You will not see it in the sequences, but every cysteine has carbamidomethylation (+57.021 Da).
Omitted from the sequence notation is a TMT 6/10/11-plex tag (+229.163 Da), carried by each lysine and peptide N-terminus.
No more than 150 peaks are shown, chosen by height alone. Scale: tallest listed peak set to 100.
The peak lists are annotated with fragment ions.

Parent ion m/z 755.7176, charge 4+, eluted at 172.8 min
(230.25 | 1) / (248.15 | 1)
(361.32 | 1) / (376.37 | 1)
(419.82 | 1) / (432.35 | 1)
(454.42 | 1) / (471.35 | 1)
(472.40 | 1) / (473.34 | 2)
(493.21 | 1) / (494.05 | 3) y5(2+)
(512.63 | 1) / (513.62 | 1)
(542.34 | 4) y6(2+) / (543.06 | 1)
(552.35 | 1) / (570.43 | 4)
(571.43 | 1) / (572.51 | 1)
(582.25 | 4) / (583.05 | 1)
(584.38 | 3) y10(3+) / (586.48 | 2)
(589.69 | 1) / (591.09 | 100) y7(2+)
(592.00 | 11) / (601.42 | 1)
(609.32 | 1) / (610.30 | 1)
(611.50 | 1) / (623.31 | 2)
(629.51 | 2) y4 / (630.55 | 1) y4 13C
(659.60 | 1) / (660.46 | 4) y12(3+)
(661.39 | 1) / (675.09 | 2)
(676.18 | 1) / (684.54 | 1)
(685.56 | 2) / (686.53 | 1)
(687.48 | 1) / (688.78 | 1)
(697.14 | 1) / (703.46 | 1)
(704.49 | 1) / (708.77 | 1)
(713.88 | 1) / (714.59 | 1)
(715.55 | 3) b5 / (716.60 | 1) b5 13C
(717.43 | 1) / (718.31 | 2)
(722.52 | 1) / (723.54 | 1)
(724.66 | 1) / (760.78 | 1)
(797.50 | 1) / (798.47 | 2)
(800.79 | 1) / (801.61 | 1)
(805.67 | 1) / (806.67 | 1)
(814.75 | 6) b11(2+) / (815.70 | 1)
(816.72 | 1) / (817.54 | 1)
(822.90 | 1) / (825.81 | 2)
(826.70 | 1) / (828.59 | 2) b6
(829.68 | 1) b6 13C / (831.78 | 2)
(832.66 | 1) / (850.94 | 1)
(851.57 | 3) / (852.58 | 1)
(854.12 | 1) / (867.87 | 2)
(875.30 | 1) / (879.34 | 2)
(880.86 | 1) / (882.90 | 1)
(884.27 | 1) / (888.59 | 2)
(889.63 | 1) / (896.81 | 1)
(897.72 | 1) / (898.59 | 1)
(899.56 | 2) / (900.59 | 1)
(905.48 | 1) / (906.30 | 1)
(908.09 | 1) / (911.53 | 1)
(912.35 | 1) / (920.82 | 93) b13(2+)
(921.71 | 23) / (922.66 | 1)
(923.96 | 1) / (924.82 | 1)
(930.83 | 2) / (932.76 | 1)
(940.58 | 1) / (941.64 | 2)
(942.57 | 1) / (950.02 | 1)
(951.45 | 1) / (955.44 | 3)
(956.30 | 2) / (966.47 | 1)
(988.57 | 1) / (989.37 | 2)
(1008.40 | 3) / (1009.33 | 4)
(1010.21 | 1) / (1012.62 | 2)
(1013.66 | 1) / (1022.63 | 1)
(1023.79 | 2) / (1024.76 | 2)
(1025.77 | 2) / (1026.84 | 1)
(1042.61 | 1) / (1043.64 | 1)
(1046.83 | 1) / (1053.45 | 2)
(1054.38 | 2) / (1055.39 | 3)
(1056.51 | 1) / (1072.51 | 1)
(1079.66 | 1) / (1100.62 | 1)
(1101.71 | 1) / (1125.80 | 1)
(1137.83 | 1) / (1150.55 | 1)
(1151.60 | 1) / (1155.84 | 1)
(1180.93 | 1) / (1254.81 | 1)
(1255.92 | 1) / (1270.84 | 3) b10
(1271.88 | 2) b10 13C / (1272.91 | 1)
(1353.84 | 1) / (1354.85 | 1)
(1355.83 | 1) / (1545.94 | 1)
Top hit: TAAIEIITLDKPDPPKGPVK (very strong, 99%)
PTMs: only the fixed ones | Formula: C128[13C]16H243N27[15N]4O37 | Bond coverage: 9 of 19 | Order taken from the database: T1-E5, I7-T8, L9-D10, P12-D13, G17-K20

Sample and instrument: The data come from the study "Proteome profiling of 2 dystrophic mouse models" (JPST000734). Material from Mus musculus was analysed. The sample: strain: C57BL/6 background; material: tibialis anterior muscle; health: mixed: healthy and Duchenne muscular dystrophy models; time: 16 weeks of age; multiplexed genotypes: wild type, mdx, mdx52 (3 mice each). Digested with trypsin. Measured on Q Exactive (CID). Low-resolution MS/MS; allow 0.5 m/z on fragment masses.